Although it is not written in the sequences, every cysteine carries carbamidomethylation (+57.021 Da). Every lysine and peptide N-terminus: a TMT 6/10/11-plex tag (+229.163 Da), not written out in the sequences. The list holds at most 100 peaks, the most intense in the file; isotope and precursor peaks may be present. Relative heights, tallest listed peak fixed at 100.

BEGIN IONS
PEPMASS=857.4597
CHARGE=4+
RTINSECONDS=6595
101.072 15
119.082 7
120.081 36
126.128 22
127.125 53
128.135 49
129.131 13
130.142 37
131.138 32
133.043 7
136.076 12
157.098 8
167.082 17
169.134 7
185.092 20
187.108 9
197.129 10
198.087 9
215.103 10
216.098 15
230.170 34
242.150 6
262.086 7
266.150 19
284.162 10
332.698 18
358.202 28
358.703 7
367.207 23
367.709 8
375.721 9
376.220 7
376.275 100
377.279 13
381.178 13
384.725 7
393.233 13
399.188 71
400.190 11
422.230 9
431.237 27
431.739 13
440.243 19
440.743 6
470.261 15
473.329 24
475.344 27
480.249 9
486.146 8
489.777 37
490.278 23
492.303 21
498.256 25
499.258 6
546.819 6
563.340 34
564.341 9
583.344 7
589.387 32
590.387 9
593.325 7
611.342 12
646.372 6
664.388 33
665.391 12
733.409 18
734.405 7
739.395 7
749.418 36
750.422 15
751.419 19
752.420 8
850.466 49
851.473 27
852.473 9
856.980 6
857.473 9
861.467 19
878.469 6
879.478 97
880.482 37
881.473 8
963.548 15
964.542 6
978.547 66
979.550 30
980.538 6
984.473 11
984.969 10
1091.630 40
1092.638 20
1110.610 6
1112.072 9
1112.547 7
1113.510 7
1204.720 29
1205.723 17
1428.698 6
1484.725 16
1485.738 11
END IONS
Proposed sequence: YVATSQVLLPSVDVLQGSDDFLTCNVK (prob. 0.99)
Precursor mass error: -1.8 ppm
Backbone bonds with an ion: 17 of 26
Taxon: Felis catus
Measured neutral mass: 3425.810 Da
Identified fragments: 376.275 y1+, 879.478 b6+, 399.188 internal PSVD, 978.547 b7+, 127.125 reporter, 128.135 reporter, 850.466 y5+, 1091.630 b8+, 880.482 b6+ isotope, 130.142 reporter, 749.418 y4+, 120.081 immonium F, 230.170 cleaved tag, 563.340 b3+, 664.388 b4+, 589.387 y3+, 131.138 reporter, 979.550 b7+ isotope, 1204.720 b9+, 475.344 y2+, 851.473 y5+ isotope, 498.256 internal PSVDV, 126.128 reporter, 492.303 b2+, 185.092 internal PS, 1092.638 b8+ isotope, 751.419 b5+, 861.467 b6-H2O+, 266.150 internal PSV-H2O, 733.409 b5-H2O+, 1205.723 b9+ isotope, 167.082 internal PS-H2O, 1484.725 y11+, 216.098 internal SQ, 963.548 y6+, 101.072 immonium Q, 750.422 y4+ isotope, 393.233 b1+, 129.131 reporter, 377.279 y1+ isotope, 611.342 internal PSVDVL, 665.391 b4+ isotope, 136.076 immonium Y, 1485.738 y11+ isotope, 400.190 internal PSVD isotope, 284.162 internal PSV, 215.103 internal VD, 564.341 b3+ isotope, 198.087 internal SQ-H2O, 852.473 y5+ 2nd isotope, 187.108 internal SV, 590.387 y3+ isotope, 1112.072 y18++, 157.098 internal PS-CO, 752.420 b5+ isotope, 262.086 internal TC, 133.043 immonium C(cam), 734.405 b5-H2O+ isotope, 1110.610 y7+, 242.150 internal LQ, 646.372 b4-H2O+, 499.258 internal PSVDV isotope

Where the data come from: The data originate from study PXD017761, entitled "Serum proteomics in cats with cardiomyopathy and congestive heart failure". The analysed material came from Felis catus. Experimental condition: material: serum. Proteins were subjected to digestion with trypsin. MS/MS acquired on Q Exactive.